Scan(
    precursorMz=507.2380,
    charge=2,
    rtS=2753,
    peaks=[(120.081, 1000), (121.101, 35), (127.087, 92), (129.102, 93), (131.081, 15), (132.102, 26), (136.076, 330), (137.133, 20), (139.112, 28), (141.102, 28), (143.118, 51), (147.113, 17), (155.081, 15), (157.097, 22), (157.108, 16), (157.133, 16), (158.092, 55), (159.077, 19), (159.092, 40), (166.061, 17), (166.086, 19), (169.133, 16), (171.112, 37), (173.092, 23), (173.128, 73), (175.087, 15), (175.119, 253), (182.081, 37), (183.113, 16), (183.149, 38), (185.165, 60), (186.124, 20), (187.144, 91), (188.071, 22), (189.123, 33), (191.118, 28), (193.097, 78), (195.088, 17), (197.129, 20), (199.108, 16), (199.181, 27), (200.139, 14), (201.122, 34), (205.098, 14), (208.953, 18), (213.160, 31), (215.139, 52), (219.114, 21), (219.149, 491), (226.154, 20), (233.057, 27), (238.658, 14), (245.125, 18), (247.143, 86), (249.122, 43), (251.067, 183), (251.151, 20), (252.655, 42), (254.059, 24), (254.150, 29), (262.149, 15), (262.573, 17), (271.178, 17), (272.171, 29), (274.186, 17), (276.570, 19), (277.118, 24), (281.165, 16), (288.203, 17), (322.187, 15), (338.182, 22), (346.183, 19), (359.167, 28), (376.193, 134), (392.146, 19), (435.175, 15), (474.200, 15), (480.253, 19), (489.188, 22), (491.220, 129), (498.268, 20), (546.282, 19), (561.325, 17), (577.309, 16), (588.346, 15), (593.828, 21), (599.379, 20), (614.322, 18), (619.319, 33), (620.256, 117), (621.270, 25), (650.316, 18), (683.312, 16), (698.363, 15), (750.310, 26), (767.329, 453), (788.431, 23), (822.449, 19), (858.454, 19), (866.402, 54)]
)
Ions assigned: 175.119 is y1 +R; 262.149 is y2 +S; 376.193 is y3 +N; 491.220 is y4 +D; 620.256 is y5 +E; 767.329 is y6 +F; 866.402 is y7 +V; 247.143 is b2 +FV; 157.108 is y1-H2O; 158.092 is y1-NH3; 245.125 is y2-NH3; 359.167 is y3-NH3; 750.310 is y6-NH3; 219.149 is a2; 249.122 is int FE-CO; 277.118 is int FE; 392.146 is int FED; 120.081 is imm(F)
Call: FVFEDNSR
Confidence in the match: 0.99
PTMs: none
Formula: C45H64N12O15
Theoretical neutral mass: 1012.4614 Da
Explained intensity: 53%
Bond coverage: 7 of 7
Protein's organism: Salpingoeca rosetta
Precursor neutral mass: 1012.461 Da
Stretches of unproven order: none

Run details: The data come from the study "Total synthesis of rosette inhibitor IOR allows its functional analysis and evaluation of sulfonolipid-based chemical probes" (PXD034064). Proteins were proteolysed with trypsin.